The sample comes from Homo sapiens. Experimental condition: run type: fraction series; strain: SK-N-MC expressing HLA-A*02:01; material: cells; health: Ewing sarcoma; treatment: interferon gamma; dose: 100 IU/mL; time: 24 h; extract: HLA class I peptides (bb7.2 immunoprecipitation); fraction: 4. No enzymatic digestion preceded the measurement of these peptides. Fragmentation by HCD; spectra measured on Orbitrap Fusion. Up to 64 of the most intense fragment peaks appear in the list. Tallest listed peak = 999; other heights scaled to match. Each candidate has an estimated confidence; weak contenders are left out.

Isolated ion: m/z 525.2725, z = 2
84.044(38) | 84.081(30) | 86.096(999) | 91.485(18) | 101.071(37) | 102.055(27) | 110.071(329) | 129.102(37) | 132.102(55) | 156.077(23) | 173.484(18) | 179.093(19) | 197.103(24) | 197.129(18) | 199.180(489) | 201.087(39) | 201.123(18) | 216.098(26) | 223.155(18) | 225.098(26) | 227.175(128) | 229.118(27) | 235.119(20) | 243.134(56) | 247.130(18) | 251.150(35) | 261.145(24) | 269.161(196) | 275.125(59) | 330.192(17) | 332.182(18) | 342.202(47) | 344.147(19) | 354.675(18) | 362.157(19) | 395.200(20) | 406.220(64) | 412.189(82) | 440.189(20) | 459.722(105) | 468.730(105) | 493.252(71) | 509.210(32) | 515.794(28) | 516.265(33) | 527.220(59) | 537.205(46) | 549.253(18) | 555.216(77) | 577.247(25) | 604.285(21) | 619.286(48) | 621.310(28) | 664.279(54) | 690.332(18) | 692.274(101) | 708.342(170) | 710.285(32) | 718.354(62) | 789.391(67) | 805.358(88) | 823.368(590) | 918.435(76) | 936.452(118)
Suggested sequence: LLDSQSHHL [99%]
Modified residues: none
Chemical formula: C45H72N14O15
Error: +0.3 ppm
Share of listed intensity explained: 80%
Bond coverage: 8 of 8
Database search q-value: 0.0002
Taxon: Homo sapiens
Stretches of unproven order: none
Ions assigned:
86.096  L/I immonium
823.368  y7
199.180  a2
110.071  H immonium
269.161  y2
708.342  y6
227.175  b2
936.452  y8
468.730  y8++
459.722  b8++
805.358  y7-H2O
412.189  y7++
918.435  b8
493.252  y4
406.220  y3
275.125  HH internal
132.102  y1
342.202  b3
84.044  Q-NH3 immonium
101.071  Q immonium
251.150  y2-H2O
516.265  precursor-H2O++
621.310  y5
229.118  LD internal
225.098  SH internal
216.098  SQ internal
197.103  SH-CO internal
604.285  y5-NH3
440.189  SQSH internal
344.147  SHH-H2O internal
362.157  SHH internal
690.332  y6-H2O
247.130  y4++
201.123  LD-CO internal
354.675  y6++